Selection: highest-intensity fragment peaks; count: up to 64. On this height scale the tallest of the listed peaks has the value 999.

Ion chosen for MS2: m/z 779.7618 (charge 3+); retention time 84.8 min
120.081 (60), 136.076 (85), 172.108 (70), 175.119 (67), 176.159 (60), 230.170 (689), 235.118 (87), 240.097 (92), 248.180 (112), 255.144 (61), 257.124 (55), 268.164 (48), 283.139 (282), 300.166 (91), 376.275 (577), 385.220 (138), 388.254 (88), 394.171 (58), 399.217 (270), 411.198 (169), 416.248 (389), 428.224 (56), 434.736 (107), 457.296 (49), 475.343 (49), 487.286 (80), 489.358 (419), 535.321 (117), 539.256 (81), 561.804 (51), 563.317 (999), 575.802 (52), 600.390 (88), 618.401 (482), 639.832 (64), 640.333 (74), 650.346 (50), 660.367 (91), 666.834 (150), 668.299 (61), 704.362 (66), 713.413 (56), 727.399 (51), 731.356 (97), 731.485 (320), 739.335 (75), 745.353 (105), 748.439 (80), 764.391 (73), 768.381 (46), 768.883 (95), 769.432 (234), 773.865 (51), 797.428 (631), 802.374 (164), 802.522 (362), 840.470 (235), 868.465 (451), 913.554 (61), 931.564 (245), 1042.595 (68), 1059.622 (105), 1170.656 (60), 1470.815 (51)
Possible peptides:
1) (tmt)-WFPHAPGQQQEAIELK(tmt) [0.99]
Molecular formula: C103[13C]8H167N25[15N]2O28
Error: -2.0 ppm
Matched intensity: 78%
Cleavages seen: 13 of 15
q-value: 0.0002
Residues whose order the peaks leave open: P6-Q8
Marked peaks: 376.275: y1; 489.358: y2; 618.401: y3; 731.485: y4; 802.522: y5; 931.564: y6; 1059.622: y7; 416.248: b1; 563.317: b2; 660.367: b3; 797.428: b4; 399.217: b4 2+; 868.465: b5; 434.736: b5 2+; 575.802: b8 2+; 639.832: b9 2+; 768.381: b11 2+; 600.390: y3-H2O; 913.554: y6-H2O; 1042.595: y7-NH3; 1170.656: y8-NH3; 388.254: a1; 535.321: a2; 769.432: a4; 840.470: a5; 235.118: int(PH); 257.124: int(QQ); 283.139: int(PGQ); 411.198: int(PGQQ); 539.256: int(PGQQQ); 668.299: int(PGQQQE); 120.081: immonium F; 230.170: cleaved tag; 640.333: b9 2+ 13C

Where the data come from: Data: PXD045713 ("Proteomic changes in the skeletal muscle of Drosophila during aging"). Sample from Drosophila melanogaster. The sample: run type: fraction series; strain: w1118; material: thorax (skeletal muscle), male; mixed conditions: age 1 week and 8 weeks; fraction: 2. The protein sample was treated with trypsin for digestion. Note that the data were acquired on Orbitrap Fusion with HCD fragmentation.